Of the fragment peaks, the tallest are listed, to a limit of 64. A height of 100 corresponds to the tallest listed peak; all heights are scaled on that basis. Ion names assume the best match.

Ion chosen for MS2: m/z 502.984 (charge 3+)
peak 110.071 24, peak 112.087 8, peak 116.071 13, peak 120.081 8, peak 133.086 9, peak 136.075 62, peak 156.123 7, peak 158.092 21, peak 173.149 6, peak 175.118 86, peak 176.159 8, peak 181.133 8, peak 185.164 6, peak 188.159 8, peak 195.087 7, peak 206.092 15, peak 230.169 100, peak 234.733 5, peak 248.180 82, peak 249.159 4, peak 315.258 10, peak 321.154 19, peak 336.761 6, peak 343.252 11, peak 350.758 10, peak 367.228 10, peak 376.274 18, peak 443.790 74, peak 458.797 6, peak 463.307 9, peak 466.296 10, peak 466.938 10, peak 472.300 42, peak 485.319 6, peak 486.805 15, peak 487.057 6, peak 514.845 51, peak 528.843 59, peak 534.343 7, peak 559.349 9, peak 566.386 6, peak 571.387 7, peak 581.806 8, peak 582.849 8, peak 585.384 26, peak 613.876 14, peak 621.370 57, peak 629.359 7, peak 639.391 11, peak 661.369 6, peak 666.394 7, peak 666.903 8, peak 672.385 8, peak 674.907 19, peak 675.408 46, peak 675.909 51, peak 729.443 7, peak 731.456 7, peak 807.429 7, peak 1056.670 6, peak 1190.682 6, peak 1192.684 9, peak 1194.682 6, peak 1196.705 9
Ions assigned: y1 +R at 175.12, y5 at 621.37, y7 +AD at 807.43, y8^2 +K[+229.1629] at 582.85, b1 +[+229.1629]-L at 343.25, b2^2 +K[+229.1629] at 350.76, b4^2 +AD at 443.79, b5^2 +G at 472.30, b6 +L at 1056.67, b6^2 at 528.84, b7^2 +I at 585.38, y1-17 at 158.09, y2-17 at 321.15, a1 at 315.26, imm R-17 at 112.09, imm Y at 136.08, cleaved tag at 230.17
Matches:
* [+229.1629]-LK[+229.1629]ADGLIYR - 0.99
Molecular formula: C64[13C]8H121N15[15N]2O17
Monoisotopic mass: 1505.9335 Da
Bond coverage: 7 of 8
Species: Mus musculus
Neutral mass: 1505.930 Da
Order not shown by the fragments: A3-D4

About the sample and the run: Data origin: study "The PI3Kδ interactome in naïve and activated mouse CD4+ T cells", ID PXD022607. Organism(s): Mus musculus. Conditions of this sample: material: CD4+ T cell blasts; extract: streptavidin affinity purification; mixed: p110δ-AviTag vs control pull-down, unstimulated vs TCR-stimulated. Digestion enzyme: trypsin. Fragmentation: HCD; instrument: Q Exactive Plus.